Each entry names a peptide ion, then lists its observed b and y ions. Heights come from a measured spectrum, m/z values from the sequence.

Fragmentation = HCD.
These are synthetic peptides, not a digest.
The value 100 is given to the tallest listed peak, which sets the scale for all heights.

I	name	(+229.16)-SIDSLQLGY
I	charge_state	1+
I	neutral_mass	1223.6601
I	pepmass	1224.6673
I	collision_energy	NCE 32
  1043.593 <14> = b8
  986.572 <29> = b7
  873.488 <100> = b6
  745.429 <50> = b5
  632.345 <55> = b4
  545.313 <73> = b3
  430.286 <14> = b2
  317.202 <15> = b1

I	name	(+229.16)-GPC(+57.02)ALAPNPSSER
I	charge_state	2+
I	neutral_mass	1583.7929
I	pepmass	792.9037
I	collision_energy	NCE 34
  1410.688 <15> = b12
  1298.616 <27> = y12
  1281.646 <3> = b11
  1201.563 <4> = y11
  1041.532 <11> = y10
  1010.529 <34> = b8
  970.495 <17> = y9
  896.486 <2> = b7
  857.411 <32> = y8
  799.433 <100> = b6
  786.374 <55> = y7
  728.396 <56> = b5
  689.321 <3> = y6
  615.312 <38> = b4
  575.278 <19> = y5
  544.275 <15> = b3
  391.194 <5> = y3
  304.162 <3> = y2
  287.192 <39> = b1
  175.119 <42> = y1

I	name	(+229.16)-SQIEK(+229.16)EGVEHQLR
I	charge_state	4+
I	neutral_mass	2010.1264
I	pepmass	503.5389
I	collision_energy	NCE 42
  967.496 <7> = y8
  838.453 <15> = y7
  729.914 <20> = b9++
  727.402 <13> = y10++
  687.387 <13> = b4
  682.363 <37> = y5
  665.393 <24> = b8++
  662.880 <13> = y9++
  615.858 <100> = b7++
  587.348 <42> = b6++
  558.345 <32> = b3
  553.320 <59> = y4
  522.826 <38> = b5++
  445.261 <87> = b2
  442.256 <4> = y9+++
  416.262 <52> = y3
  317.202 <20> = b1
  288.203 <27> = y2
  277.164 <35> = y4++
  175.119 <63> = y1

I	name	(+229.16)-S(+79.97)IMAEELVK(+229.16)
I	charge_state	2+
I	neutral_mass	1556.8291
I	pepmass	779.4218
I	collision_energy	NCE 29
  1182.568 <20> = b8
  1161.675 <31> = y8
  1083.500 <12> = b7
  1048.591 <39> = y7
  970.415 <16> = b6
  917.551 <37> = y6
  846.513 <29> = y5
  841.373 <21> = b5
  717.471 <39> = y4
  712.330 <18> = b4
  641.293 <26> = b3
  588.428 <33> = y3
  510.253 <7> = b2
  475.344 <38> = y2
  397.169 <46> = b1
  376.276 <100> = y1

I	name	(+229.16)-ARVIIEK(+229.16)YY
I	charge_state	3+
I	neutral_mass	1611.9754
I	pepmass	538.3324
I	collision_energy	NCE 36
  1156.682 <12> = y7
  1057.613 <20> = y6
  944.529 <58> = y5
  911.588 <52> = b6
  831.445 <100> = y4
  782.545 <19> = b5
  716.458 <6> = b8++
  702.402 <67> = y3
  669.461 <14> = b4
  656.895 <6> = y8++
  634.926 <20> = b7++
  556.377 <45> = b3
  457.308 <9> = b2
  456.297 <48> = b6++
  391.776 <9> = b5++
  345.145 <27> = y2
  335.234 <20> = b4++
  301.207 <5> = b1
  278.692 <8> = b3++
  229.158 <44> = b2++
  182.081 <17> = y1

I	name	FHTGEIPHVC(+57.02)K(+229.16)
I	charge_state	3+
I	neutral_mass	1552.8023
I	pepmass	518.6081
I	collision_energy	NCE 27
  869.486 <10> = y5
  782.383 <1> = b7
  772.434 <3> = y4
  703.874 <1> = y10++
  685.330 <3> = b6
  635.345 <100> = y9++
  584.821 <24> = y8++
  572.246 <1> = b5
  556.310 <2> = y7++
  536.306 <23> = y2
  509.759 <3> = b9++
  491.789 <8> = y6++
  460.225 <9> = b8++
  435.247 <53> = y5++
  386.182 <8> = b3
  376.276 <6> = y1
  318.191 <4> = y3++
  285.135 <71> = b2
  268.657 <1> = y2++

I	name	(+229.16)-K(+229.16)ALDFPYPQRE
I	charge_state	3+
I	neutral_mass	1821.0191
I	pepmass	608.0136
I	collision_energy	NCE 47
  1033.645 <1> = b5
  936.457 <10> = y7
  886.576 <6> = b4
  789.389 <7> = y6
  692.336 <3> = y5
  658.465 <3> = b2
  587.428 <5> = b1
  565.852 <4> = b6++
  529.273 <14> = y4
  517.326 <12> = b5++
  443.792 <100> = b4++
  432.220 <1> = y3
  386.278 <9> = b3++
  329.736 <13> = b2++
  304.162 <4> = y2
  294.218 <13> = b1++
  148.060 <2> = y1

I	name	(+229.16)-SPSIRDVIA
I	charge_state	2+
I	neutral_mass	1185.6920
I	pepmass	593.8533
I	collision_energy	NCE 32
  984.568 <3> = b7
  870.504 <69> = y8
  773.452 <4> = y7
  686.420 <4> = y6
  614.371 <24> = b4
  573.336 <7> = y5
  549.329 <91> = b8++
  501.287 <12> = b3
  492.787 <54> = b7++
  443.253 <100> = b6++
  435.756 <3> = y8++
  385.740 <28> = b5++
  317.202 <80> = b1
  203.139 <18> = y2